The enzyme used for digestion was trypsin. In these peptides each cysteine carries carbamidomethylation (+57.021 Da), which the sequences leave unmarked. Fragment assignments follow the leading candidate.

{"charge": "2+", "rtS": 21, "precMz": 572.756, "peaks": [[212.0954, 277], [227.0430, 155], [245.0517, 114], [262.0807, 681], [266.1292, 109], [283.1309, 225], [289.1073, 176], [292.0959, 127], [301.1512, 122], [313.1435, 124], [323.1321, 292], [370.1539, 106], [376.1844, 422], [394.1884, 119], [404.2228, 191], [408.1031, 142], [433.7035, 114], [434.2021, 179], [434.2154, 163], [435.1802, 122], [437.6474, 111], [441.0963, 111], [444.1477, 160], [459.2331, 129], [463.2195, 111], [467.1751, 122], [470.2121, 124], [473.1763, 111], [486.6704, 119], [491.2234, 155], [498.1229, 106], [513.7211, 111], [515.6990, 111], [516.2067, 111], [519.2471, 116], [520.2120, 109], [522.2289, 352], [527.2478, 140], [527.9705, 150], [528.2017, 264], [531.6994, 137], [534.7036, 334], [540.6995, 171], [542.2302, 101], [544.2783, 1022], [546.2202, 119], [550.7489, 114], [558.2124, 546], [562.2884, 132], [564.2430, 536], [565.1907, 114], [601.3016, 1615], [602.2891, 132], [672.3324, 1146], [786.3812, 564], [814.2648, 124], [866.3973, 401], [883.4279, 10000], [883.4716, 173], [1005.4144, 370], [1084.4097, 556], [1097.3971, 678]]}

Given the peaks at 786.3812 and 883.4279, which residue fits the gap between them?
The difference is 97.0467, which corresponds to proline (P), residue mass 97.0528.

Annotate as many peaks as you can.
376.1844 y4 | 544.2783 y6 +PA | 601.3016 y7 +G | 301.1512 y7^2 | 672.3324 y8 +A | 786.3812 y9 +N | 883.4279 y10 +P | 522.2289 y11^2 +C | 262.0807 b2 +TC | 473.1763 b4 +PN | 527.2478 y6-NH3 | 866.3973 y10-NH3 | 433.7035 y10-NH3^2 | 513.7211 y11-NH3^2 | 564.2430 parent-NH3^2

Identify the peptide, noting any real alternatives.
TCPNAGPAGGSR
Conf.: 99%
Other possibilities: -

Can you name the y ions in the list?
y4, y6, y7, y8, y9, y10 and y11.

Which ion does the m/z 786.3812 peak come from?
m/z 786.3812 represents y9, namely the last 9 residues (NAGPAGGSR), charge 1+.